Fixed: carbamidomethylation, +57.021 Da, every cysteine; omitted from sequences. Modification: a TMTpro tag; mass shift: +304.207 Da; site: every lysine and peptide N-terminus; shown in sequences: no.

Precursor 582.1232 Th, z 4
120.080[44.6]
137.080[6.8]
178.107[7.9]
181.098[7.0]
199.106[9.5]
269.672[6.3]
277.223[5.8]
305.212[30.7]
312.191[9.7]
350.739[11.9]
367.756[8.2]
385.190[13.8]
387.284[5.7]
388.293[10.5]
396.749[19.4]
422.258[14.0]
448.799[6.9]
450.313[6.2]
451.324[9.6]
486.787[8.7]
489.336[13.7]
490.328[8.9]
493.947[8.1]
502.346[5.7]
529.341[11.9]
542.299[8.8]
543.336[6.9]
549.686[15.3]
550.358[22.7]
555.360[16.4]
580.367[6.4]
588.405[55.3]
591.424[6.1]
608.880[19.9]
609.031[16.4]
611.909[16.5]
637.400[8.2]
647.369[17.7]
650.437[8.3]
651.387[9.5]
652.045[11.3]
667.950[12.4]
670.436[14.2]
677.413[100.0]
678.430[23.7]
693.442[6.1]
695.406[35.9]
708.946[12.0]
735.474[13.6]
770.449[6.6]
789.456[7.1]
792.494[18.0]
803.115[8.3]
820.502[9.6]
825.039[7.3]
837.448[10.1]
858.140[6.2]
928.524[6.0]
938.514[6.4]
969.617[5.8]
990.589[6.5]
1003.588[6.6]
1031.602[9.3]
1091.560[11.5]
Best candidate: AIVFGPTLLKPEK
Estimated probability: 99%
Formula: C92[13C]21H188N18[15N]6O26
Error: -0.7 ppm
Intensity explained: 40%
Bonds covered: 10 of 12
Protein's organism: Homo sapiens
Precursor neutral mass: 2324.464 Da
Cleavage: one end was not made by the enzyme
Peak assignments:
120.080[44.6] F immonium
137.080[6.8] none
178.107[7.9] none
181.098[7.0] none
199.106[9.5] none
269.672[6.3] none
277.223[5.8] none
305.212[30.7] intact tag
312.191[9.7] internal PTL
350.739[11.9] none
367.756[8.2] none
385.190[13.8] none
387.284[5.7] none
388.293[10.5] none
396.749[19.4] none
422.258[14.0] none
448.799[6.9] none
450.313[6.2] none
451.324[9.6] y1
486.787[8.7] none
489.336[13.7] b2
490.328[8.9] none
493.947[8.1] none
502.346[5.7] none
529.341[11.9] none
542.299[8.8] none
543.336[6.9] none
549.686[15.3] none
550.358[22.7] none
555.360[16.4] y4++
580.367[6.4] y2
588.405[55.3] b3
591.424[6.1] none
608.880[19.9] none
609.031[16.4] none
611.909[16.5] y5++
637.400[8.2] none
647.369[17.7] none
650.437[8.3] none
651.387[9.5] none
652.045[11.3] none
667.950[12.4] none
670.436[14.2] none
677.413[100.0] y3
678.430[23.7] none
693.442[6.1] none
695.406[35.9] none
708.946[12.0] none
735.474[13.6] b4
770.449[6.6] none
789.456[7.1] none
792.494[18.0] b5
803.115[8.3] none
820.502[9.6] none
825.039[7.3] b10++
837.448[10.1] none
858.140[6.2] none
928.524[6.0] none
938.514[6.4] none
969.617[5.8] none
990.589[6.5] b7
1003.588[6.6] none
1031.602[9.3] none
1091.560[11.5] none

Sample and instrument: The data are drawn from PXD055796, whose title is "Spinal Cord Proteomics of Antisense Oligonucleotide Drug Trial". Sample: Homo sapiens. Conditions of this sample: run type: fraction series; material: spinal cord tissue; extract: high-pH reversed-phase peptide fraction; fraction: 54. Proteins were proteolysed with trypsin. Note that the data were acquired on Orbitrap Astral with HCD fragmentation.